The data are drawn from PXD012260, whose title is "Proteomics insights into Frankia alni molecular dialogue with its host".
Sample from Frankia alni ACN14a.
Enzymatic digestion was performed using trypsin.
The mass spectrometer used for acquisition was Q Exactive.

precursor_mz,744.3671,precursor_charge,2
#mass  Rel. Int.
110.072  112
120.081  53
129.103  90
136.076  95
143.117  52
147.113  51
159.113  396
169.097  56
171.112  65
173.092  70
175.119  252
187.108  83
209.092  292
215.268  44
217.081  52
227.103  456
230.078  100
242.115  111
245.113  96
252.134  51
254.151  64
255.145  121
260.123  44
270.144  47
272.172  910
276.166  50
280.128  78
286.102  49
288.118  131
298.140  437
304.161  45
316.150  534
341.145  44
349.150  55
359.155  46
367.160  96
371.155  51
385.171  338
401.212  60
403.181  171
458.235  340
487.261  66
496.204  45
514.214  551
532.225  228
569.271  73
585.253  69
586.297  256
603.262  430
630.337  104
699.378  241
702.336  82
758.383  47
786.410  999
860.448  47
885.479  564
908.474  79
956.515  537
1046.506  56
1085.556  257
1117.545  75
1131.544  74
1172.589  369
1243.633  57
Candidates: {"(ac)-TTASEAVSLQGEPR": "firm"}
Formula: C61H102N18O25
Mass error: -4.5 ppm
Bond coverage: 12 of 13
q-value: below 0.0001
Protein match: Aldehyde dehydrogenase (FRAAL0315, Q0RTV7)
Protein's organism: Frankia alni
Observed mass: 1486.720 Da
Order not fixed by the main ion series: T1-T2
Fragment annotation: 175.119 y1, 272.172 y2, 401.212 y3, 458.235 y4, 586.297 y5, 699.378 y6, 786.410 y7, 885.479 y8, 956.515 y9, 1085.556 y10, 1172.589 y11, 1243.633 y12, 245.113 b2, 316.150 b3, 403.181 b4, 532.225 b5, 603.262 b6, 702.336 b7, 255.145 y2-NH3, 569.271 y5-NH3, 227.103 b2-H2O, 298.140 b3-H2O, 385.171 b4-H2O, 514.214 b5-H2O, 585.253 b6-H2O, 143.117 int. AV-CO, 159.113 int. VS-CO, 169.097 int. VS-H2O, 171.112 int. AV, 173.092 int. TA, 187.108 int. VS, 217.081 int. SE, 242.115 int. TAS-H2O, 260.123 int. TAS, 288.118 int. ASE, 359.155 int. ASEA